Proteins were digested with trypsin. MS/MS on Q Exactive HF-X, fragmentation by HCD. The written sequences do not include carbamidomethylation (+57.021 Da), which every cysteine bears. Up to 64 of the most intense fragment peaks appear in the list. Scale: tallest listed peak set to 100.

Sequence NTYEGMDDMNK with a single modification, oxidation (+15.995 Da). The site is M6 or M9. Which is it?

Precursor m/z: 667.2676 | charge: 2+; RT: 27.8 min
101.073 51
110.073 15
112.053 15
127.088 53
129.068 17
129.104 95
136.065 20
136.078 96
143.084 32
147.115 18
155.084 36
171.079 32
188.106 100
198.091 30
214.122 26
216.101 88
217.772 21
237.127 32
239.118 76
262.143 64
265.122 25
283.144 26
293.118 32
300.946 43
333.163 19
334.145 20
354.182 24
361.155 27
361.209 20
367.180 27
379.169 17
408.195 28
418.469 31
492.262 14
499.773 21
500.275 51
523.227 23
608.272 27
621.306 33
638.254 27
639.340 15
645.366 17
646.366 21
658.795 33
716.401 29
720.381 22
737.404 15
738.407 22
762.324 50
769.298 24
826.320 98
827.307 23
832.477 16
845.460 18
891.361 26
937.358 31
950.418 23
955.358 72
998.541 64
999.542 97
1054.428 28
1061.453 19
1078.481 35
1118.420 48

Ion evidence (y3 at 408.195, y4 at 523.227 and y5 at 638.254) fits M9, not M6. M9 bears the modification, and the peptide is NTYEGMDDM[+15.9949]NK.

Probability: 99%
Annotation: a2 at 188.106; y7 at 826.320; imm. Y at 136.078; y1-H2O at 129.104; b2 at 216.101; y8 at 955.358; y7-CH4SO at 762.324; y9 at 1118.420; y8-H2O at 937.358; b2-H2O at 198.091; y3 at 408.195; y9-CH4SO at 1054.428; y5 at 638.254; b3-H2O at 361.155; y8-CH4SO at 891.361; y6 at 769.298; y4 at 523.227; y1 at 147.115; b3 at 379.169